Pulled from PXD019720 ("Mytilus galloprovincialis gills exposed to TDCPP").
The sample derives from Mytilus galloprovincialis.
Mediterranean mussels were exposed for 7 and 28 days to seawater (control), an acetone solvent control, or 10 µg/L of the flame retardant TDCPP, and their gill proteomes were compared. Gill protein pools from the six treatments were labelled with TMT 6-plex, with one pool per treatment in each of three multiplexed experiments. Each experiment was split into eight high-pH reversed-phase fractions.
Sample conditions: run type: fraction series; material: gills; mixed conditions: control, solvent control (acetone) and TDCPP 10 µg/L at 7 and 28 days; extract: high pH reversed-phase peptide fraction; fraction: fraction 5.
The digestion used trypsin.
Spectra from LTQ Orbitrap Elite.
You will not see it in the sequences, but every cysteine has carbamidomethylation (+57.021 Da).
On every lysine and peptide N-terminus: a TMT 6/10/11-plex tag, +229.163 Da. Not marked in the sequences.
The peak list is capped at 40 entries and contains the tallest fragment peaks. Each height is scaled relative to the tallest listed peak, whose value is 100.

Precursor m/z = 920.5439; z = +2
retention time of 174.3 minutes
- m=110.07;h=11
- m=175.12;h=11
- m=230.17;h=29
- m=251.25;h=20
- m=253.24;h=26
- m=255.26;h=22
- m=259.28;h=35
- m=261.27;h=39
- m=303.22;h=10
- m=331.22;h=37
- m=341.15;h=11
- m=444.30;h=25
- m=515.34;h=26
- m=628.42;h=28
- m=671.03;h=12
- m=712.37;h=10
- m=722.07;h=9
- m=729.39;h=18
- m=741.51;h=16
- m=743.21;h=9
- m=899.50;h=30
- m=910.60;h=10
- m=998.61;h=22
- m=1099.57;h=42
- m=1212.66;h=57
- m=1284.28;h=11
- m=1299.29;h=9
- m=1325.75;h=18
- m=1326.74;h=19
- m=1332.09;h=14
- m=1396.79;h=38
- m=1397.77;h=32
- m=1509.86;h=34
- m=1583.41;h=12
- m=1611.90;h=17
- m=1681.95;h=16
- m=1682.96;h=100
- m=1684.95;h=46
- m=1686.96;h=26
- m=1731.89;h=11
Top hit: TIAIIAEGIPENLTR
Assignment confidence: almost certain
Molecular formula: C79[13C]4H143N20[15N]O25 | Calculated mass: 1839.0669 Da | Precursor error: +3.5 ppm | Share of listed intensity explained: 50% | Backbone bonds with an ion: 9 of 14 | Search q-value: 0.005 | Protein: ATP-citrate synthase (MGAL_10B008351, A0A8B6DV70) | Location: 579-593 | Organism: Mytilus galloprovincialis | Observed mass: 1839.073 Da
What each peak is:
- m=110.07;h=11 <unknown>
- m=175.12;h=11 <y1>
- m=230.17;h=29 <whole tag>
- m=251.25;h=20 <unknown>
- m=253.24;h=26 <unknown>
- m=255.26;h=22 <unknown>
- m=259.28;h=35 <unknown>
- m=261.27;h=39 <unknown>
- m=303.22;h=10 <a1>
- m=331.22;h=37 <b1>
- m=341.15;h=11 <int. PEN>
- m=444.30;h=25 <b2>
- m=515.34;h=26 <b3>
- m=628.42;h=28 <b4>
- m=671.03;h=12 <unknown>
- m=712.37;h=10 <y6-NH3>
- m=722.07;h=9 <unknown>
- m=729.39;h=18 <y6>
- m=741.51;h=16 <b5>
- m=743.21;h=9 <unknown>
- m=899.50;h=30 <y8>
- m=910.60;h=10 <unknown>
- m=998.61;h=22 <b8>
- m=1099.57;h=42 <y10>
- m=1212.66;h=57 <y11>
- m=1284.28;h=11 <unknown>
- m=1299.29;h=9 <unknown>
- m=1325.75;h=18 <y12>
- m=1326.74;h=19 <y12 iso1>
- m=1332.09;h=14 <unknown>
- m=1396.79;h=38 <y13>
- m=1397.77;h=32 <unknown>
- m=1509.86;h=34 <y14>
- m=1583.41;h=12 <unknown>
- m=1611.90;h=17 <unknown>
- m=1681.95;h=16 <unknown>
- m=1682.96;h=100 <unknown>
- m=1684.95;h=46 <unknown>
- m=1686.96;h=26 <unknown>
- m=1731.89;h=11 <unknown>